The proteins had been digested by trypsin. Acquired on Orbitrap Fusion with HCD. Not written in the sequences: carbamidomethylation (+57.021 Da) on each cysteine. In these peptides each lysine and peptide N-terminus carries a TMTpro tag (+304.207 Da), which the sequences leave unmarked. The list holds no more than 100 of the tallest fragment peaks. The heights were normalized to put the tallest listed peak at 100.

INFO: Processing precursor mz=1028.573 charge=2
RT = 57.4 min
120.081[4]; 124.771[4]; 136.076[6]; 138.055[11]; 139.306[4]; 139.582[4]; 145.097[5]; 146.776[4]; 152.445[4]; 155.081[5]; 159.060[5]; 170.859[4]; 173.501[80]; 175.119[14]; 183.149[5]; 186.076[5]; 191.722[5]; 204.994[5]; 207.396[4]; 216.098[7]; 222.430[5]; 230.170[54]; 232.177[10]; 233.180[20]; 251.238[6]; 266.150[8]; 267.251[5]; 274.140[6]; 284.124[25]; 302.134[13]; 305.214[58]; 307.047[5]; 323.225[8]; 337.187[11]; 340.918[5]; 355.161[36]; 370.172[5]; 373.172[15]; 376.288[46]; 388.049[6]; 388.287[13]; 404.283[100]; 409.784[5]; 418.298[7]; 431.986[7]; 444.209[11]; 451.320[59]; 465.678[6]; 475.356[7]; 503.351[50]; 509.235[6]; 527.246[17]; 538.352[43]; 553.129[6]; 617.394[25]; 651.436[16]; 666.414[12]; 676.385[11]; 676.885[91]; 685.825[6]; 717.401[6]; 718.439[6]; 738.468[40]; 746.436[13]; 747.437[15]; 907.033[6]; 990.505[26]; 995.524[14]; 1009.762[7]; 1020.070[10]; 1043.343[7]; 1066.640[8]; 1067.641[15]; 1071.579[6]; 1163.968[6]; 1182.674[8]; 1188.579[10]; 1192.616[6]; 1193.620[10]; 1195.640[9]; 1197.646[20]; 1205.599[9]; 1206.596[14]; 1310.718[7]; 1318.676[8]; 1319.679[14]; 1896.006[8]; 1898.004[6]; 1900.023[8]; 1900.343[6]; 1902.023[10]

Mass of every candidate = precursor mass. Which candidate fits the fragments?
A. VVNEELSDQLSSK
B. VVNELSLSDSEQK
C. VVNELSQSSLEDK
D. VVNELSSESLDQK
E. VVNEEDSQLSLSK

Pick E, VVNEEDSQLSLSK.

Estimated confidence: high
Ions assigned:
ion	m/z
whole tag	305.214
a1	376.288
b1	404.283
int(DSQL)	444.209
y1	451.320
a2	475.356
b2	503.351
y2	538.352
b3	617.394
y3	651.436
a4	718.439
y4	738.468
b4	746.436
b6	990.505
parent-NH3^2	1020.070
y7	1066.640
b8-NH3	1188.579
b8	1205.599
y9	1310.718
b9	1318.676